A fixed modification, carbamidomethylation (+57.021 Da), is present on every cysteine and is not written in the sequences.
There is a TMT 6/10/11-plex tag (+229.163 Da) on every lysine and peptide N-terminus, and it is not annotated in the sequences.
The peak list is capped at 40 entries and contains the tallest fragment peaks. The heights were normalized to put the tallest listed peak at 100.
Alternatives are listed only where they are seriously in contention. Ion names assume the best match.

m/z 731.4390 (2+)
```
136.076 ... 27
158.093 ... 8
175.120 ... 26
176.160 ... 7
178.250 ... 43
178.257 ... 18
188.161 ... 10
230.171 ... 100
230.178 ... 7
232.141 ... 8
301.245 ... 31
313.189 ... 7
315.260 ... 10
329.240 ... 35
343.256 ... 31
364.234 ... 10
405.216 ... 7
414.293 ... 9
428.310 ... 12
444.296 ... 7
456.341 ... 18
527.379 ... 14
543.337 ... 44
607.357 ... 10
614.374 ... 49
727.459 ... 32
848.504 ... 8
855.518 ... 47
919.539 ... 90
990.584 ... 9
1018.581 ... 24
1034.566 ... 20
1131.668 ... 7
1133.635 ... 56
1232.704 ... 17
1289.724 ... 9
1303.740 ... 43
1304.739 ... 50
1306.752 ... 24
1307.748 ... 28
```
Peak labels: 175.12 is y1 | 232.14 is y2 | 444.30 is y4 | 607.36 is y5 | 848.50 is y7 | 919.54 is y8 | 1034.57 is y9 | 1133.64 is y10 | 329.24 is b1 | 428.31 is b2 | 543.34 is b3 | 614.37 is b4 | 727.46 is b5 | 855.52 is b6 | 1018.58 is b7 | 1131.67 is b8 | 158.09 is y1-17 | 301.25 is a1 | 990.58 is a7 | 313.19 is int. ALQ | 405.22 is int. LQY | 136.08 is imm(Y) | 230.17 is whole tag
Sequence: VVDALQYLVGR (confidence 0.99)
Molecular formula: C64[13C]4H113N16[15N]O18
Error: +5.5 ppm
Share of listed intensity explained: 66%
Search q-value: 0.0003
Organism: Desulfitobacterium hafniense
Cleavage: one end was not made by the enzyme

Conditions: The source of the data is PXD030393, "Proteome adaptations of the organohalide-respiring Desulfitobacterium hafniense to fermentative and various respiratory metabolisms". Source organism: Desulfitobacterium hafniense DCB-2. Conditions of this sample: strain: DCB-2; material: cells; extract: OFF-Gel peptide fraction; fraction: 05. The peptides come from proteins digested with trypsin. Run on Orbitrap Fusion Lumos, fragmented with HCD.